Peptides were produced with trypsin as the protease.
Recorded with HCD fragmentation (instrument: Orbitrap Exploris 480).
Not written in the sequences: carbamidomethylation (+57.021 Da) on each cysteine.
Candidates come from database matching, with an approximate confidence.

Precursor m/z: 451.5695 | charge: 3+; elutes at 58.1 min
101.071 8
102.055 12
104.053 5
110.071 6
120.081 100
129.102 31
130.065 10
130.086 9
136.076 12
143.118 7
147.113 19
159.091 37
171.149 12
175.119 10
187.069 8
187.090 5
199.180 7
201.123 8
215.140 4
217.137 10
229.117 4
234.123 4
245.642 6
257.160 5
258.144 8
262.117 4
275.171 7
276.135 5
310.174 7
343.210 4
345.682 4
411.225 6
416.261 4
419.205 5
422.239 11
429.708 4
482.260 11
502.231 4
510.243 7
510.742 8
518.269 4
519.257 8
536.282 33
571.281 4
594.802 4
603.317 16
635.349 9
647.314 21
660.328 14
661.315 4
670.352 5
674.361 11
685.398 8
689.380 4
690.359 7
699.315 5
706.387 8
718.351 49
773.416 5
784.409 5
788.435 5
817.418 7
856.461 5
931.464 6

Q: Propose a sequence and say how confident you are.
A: FDRVEAVNFQK [0.99]

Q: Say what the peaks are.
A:
- immonium Q, 101.07
- immonium E, 102.06
- immonium F, 120.08
- y1-H2O, 129.10
- y1-NH3, 130.09
- y1, 147.11
- int(VE-CO), 201.12
- int(VE), 229.12
- int(NF-CO), 234.12
- y2-H2O, 257.16
- y2-NH3, 258.14
- int(NF), 262.12
- y2, 275.17
- int(FQ), 276.14
- b3, 419.21
- y3, 422.24
- b4, 518.27
- y4-NH3, 519.26
- y4, 536.28
- y10^2, 603.32
- y5, 635.35
- b5, 647.31
- a6, 690.36
- y6, 706.39
- b6, 718.35
- b7, 817.42
- b8, 931.46

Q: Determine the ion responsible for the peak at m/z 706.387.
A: m/z 706.387 represents y6, namely the last 6 residues (AVNFQK), charge 1+.